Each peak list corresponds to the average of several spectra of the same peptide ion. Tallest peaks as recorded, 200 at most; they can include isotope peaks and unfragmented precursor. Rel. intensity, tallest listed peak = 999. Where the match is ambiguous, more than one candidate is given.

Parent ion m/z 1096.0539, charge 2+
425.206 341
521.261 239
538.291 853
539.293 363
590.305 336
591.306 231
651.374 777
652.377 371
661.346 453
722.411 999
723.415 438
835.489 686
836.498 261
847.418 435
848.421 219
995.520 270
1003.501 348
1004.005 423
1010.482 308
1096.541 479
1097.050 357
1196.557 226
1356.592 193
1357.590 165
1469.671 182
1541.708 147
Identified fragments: [(425.206, "b5"), (521.261, "b6-NH3"), (538.291, "b6"), (539.293, "b6 isotope"), (590.305, "y6"), (591.306, "y6 isotope"), (651.374, "b7"), (652.377, "b7 isotope"), (661.346, "y7"), (722.411, "b8"), (723.415, "b8 isotope"), (835.489, "b9"), (836.498, "b9 isotope"), (847.418, "y8"), (848.421, "y8 isotope"), (995.520, "b10"), (1003.501, "y18^2"), (1004.005, "y18^2 isotope"), (1010.482, "y9"), (1196.557, "y10"), (1356.592, "y11"), (1357.590, "y11 isotope"), (1469.671, "y12")]
Assignment: ANPAALLALC[Carbamidomethyl]WYWASEGIGK, very strong
Mods: carbamidomethylation on C10 | Elemental formula: C102H151N25O27S | Explained intensity: 90% | Bond coverage: 11 of 19

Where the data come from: In terms of species, the sample is from Zea mays. Precursors were fragmented using CID.